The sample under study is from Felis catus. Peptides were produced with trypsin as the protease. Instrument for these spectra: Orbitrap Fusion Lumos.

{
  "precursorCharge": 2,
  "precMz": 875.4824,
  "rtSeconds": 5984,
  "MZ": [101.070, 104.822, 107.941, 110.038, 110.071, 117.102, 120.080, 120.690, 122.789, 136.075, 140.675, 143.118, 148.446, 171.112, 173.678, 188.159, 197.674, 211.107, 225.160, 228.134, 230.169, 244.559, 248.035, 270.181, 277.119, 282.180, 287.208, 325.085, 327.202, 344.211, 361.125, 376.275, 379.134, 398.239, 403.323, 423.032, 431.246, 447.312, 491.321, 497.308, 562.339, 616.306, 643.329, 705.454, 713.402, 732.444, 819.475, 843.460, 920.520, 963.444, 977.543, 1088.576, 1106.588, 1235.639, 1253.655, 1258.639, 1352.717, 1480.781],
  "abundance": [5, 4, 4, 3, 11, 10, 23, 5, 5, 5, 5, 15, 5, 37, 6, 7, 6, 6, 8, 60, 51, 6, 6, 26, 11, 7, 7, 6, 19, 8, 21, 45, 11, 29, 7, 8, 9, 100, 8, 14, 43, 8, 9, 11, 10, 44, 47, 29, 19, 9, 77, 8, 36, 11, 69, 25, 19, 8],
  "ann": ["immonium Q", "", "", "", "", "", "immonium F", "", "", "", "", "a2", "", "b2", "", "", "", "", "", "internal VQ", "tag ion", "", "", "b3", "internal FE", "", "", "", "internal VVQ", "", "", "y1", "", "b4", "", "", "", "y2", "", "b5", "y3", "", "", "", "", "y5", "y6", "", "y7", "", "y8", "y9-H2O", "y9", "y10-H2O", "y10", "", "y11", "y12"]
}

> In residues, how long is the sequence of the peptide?
15 residues long.

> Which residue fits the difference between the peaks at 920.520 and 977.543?
The gap comes to 57.023. The residue that fits is glycine (G), residue mass 57.021.

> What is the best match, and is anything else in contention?
1. AVVQVFEGTSGIDAK(tmt) (very strong, 99%)

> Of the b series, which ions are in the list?
b2, b3, b4 and b5.